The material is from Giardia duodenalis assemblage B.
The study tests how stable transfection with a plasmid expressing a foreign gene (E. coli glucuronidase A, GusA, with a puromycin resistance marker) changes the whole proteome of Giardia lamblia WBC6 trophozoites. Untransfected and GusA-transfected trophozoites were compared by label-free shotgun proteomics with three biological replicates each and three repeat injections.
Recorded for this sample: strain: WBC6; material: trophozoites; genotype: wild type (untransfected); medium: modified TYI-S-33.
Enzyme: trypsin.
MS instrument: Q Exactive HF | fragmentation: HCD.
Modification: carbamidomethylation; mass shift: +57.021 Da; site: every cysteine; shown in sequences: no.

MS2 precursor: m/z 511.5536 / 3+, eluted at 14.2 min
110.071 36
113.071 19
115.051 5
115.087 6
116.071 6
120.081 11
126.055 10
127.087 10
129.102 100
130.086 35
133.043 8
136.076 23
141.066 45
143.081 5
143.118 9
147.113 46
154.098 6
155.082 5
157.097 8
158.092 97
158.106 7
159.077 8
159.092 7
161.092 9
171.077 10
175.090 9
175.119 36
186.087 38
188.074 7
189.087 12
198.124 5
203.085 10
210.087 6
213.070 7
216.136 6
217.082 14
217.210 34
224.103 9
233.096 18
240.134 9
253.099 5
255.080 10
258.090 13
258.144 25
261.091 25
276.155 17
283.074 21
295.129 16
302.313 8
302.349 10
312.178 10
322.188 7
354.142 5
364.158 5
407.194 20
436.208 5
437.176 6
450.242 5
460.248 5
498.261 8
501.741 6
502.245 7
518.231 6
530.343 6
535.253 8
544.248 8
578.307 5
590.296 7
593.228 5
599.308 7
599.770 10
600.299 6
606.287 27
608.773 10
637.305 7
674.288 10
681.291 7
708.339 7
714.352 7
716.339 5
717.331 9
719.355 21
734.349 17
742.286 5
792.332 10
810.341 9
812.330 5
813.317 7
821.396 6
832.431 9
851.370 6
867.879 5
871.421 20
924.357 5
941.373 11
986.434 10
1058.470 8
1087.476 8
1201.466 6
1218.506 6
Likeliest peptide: NAMETDHQAQMEK
Est. probability: 0.99
Modified residues: none
Molecular formula: C60H97N19O24S2
Calculated monoisotopic mass: 1531.6395 Da
Bonds covered: 11 of 12
Protein: Chromosome segregation protein SMC (QR46_4593, A0A132NMY9)
Location: 300-312
Taxon: Giardia duodenalis
Measured neutral mass: 1531.639 Da
Order taken from the database: N1-A2
Fragment matches:
110.071: H immonium
129.102: y1-H2O
130.086: y1-NH3
147.113: y1
158.092: a2
186.087: b2
258.144: y2-H2O
276.155: y2
354.142: TDH internal
407.194: y3
436.208: y7++
518.231: y4-NH3
535.253: y4
544.248: y9++
606.287: y5
608.773: y10++
674.288: y11++
716.339: y6-H2O
717.331: y6-NH3
734.349: y6
986.434: y8
1087.476: y9